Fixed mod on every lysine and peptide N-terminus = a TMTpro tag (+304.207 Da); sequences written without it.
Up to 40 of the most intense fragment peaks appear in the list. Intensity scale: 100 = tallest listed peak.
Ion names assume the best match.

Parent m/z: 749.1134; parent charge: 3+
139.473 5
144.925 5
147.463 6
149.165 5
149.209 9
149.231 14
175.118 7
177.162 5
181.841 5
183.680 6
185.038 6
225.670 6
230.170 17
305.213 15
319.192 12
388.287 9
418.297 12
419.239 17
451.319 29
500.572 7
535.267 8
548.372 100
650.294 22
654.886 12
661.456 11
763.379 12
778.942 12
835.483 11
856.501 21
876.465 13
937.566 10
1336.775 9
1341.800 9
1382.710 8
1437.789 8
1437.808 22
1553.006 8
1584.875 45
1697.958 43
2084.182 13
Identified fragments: 451.319: y1, 548.372: y2, 661.456: y3, 937.566: y5, 535.267: b2, 650.294: b3, 763.379: b4, 876.465: b5, 654.886: b6++, 1437.808: b7, 1584.875: b8, 1697.958: b9, 305.213: tag ion
Sequence: DDDIIKEFLPK
Posterior probability: 0.99
PTMs: only the fixed ones
Calculated mass: 2244.3187 Da
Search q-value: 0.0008
Order taken from the database: D1-D2

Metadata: Sample from Mus musculus. Recorded for this sample: strain: C57BL/6J; genotype: wild type; mixed in run: ages 6, 15, 24 and 30 months. Digestion: trypsin. What were the spectra measured on? Orbitrap Fusion Lumos.